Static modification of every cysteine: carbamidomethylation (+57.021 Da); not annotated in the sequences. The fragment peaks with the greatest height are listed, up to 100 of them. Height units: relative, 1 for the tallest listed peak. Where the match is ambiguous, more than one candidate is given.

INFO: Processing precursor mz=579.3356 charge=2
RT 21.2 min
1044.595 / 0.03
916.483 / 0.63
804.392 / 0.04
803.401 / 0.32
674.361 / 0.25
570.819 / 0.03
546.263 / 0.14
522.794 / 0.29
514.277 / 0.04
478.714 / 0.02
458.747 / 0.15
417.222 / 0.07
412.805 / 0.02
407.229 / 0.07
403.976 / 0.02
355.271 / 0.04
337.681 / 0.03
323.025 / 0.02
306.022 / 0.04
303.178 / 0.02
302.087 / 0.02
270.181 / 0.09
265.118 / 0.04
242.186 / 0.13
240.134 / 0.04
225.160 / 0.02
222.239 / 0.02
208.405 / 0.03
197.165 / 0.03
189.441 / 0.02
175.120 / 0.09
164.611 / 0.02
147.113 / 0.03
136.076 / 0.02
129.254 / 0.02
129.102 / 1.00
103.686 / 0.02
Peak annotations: 175.120 (y1); 225.160 (b2-NH3); 242.186 (b2); 265.118 (y4-NH3^2+); 303.178 (y2); 337.681 (y5^2+); 355.271 (b3); 417.222 (y3); 458.747 (y7^2+); 514.277 (y8-NH3^2+); 522.794 (y8^2+); 546.263 (y4); 570.819 (precursor-NH3^2+); 674.361 (y5); 803.401 (y6); 916.483 (y7)
Peptide call: IKLEKENQR, probability 0.99
Modifications: none; Calculated mass: 1156.6564 Da; Explained intensity: 58%; Backbone bonds with an ion: 8 of 8; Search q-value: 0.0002; Source protein: Protein phosphatase 1 regulatory subunit 21 (PPP1R21, Q6ZMI0); Position in protein: 591-599; Observed mass: 1156.657 Da; Order not fixed by the main ion series: none

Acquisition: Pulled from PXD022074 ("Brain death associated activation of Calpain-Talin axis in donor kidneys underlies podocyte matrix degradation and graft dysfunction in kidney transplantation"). The sample comes from Homo sapiens. Sample conditions: run type: fraction series; material: kidney cortex biopsy, pooled; fraction: gel slice 08. Peptides were produced with trypsin as the protease. Instrument of acquisition: Q Exactive HF.